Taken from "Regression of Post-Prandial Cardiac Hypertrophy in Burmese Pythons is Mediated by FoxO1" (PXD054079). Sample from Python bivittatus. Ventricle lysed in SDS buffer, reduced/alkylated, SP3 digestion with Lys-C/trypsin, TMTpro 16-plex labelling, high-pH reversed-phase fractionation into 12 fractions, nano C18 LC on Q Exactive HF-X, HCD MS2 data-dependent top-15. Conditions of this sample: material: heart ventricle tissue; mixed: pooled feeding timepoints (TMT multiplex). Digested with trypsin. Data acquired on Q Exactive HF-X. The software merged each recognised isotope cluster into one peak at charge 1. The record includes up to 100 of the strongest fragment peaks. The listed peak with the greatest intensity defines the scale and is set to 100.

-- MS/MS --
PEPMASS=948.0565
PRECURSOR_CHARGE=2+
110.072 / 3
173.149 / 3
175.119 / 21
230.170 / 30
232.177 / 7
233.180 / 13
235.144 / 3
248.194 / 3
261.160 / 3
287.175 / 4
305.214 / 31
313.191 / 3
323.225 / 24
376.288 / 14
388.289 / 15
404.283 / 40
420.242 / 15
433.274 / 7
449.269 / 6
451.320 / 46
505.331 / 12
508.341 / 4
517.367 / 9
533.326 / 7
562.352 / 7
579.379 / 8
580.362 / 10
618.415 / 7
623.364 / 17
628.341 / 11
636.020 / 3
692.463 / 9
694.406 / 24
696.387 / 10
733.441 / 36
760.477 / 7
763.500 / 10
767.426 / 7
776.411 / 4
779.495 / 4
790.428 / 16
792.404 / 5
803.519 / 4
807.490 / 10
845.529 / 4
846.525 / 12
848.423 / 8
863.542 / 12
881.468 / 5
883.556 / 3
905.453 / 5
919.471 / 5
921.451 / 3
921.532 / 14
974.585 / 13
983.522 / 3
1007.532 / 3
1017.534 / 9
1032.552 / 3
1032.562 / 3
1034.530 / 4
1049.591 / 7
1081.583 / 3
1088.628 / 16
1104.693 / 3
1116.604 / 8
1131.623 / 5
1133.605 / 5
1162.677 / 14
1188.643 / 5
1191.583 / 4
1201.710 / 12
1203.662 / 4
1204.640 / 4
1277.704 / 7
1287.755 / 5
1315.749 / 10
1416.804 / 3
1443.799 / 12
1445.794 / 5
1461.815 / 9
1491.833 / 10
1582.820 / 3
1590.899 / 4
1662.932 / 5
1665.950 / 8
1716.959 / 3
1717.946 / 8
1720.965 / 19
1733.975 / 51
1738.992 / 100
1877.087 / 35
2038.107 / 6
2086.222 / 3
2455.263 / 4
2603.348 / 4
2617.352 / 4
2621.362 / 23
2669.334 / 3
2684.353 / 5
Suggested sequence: [+304.2071]-VTLDLQNINEK[+304.2071] (99%)
Calculated mass: 1894.1021 Da; Matched intensity: 33%; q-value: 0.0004; From protein: Huntingtin (HTT, A0A9F5J5A1); Protein's organism: Python bivittatus; Residues whose order the peaks leave open: none
Ions assigned:
305.214 tag ion
376.288 a1
404.283 b1
451.320 y1
505.331 b2
562.352 y2-H2O
580.362 y2
618.415 b3
694.406 y3
733.441 b4
807.490 y4
846.525 b5
921.532 y5
974.585 b6
1032.562 y6-NH3
1049.591 y6
1088.628 b7
1162.677 y7
1201.710 b8
1277.704 y8
1287.755 a9
1315.749 b9
1491.833 y10